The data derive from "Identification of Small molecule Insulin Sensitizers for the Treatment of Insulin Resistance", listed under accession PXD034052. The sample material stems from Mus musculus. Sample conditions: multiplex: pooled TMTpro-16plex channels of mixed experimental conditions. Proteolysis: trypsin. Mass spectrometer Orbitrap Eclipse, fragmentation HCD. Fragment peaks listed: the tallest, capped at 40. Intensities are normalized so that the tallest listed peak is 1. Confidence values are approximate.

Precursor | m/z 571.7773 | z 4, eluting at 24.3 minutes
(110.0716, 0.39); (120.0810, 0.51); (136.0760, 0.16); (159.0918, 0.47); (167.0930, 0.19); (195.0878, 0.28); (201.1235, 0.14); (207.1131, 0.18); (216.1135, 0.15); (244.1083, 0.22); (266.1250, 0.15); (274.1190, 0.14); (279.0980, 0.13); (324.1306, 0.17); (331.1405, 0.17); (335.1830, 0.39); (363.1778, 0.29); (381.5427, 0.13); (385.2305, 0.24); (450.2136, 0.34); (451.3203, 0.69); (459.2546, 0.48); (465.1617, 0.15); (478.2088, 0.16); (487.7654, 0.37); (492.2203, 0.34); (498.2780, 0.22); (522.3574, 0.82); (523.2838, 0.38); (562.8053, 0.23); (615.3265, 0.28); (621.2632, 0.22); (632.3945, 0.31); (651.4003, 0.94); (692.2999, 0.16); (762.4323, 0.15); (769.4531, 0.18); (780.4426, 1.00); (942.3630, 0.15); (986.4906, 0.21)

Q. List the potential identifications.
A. FSGWYDADLSPAGHEEAK[+304.2071]
Confidence: very strong
Other candidates: none

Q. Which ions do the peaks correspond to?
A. 110.07 [immonium H], 120.08 [immonium F], 136.08 [immonium Y], 159.09 [immonium W], 167.09 [internal GH-28], 195.09 [internal GH], 201.12 [internal LS], 207.11 [a2], 216.11 [internal GW-28], 244.11 [internal GW], 266.13 [internal AGH], 274.12 [b3-18], 279.10 [internal YD], 324.13 [internal GHE], 331.14 [internal SGW], 363.18 [internal PAGH], 381.54 [y8(3+)], 450.21 [a4], 451.32 [y1], 459.25 [y5(2+)], 465.16 [internal YDAD], 478.21 [b4], 487.77 [y6(2+)], 492.22 [internal PAGHE], 522.36 [y2], 523.28 [y7(2+)], 562.81 [y8-18(2+)], 615.33 [y9(2+)], 621.26 [internal PAGHEE], 651.40 [y3], 762.43 [y4-18], 780.44 [y4], 942.36 [b8]

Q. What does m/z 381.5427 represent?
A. Assignment for m/z 381.5427: y8(3+), i.e. the last 8 residues (PAGHEEAK), charge 3+.

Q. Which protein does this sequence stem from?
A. Phosphoglycerate mutase 1 (Pgam1, Q9DBJ1), residues 22 to 39.

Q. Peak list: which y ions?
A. y1, y2, y3, y4, y5, y6, y7, y8 and y9.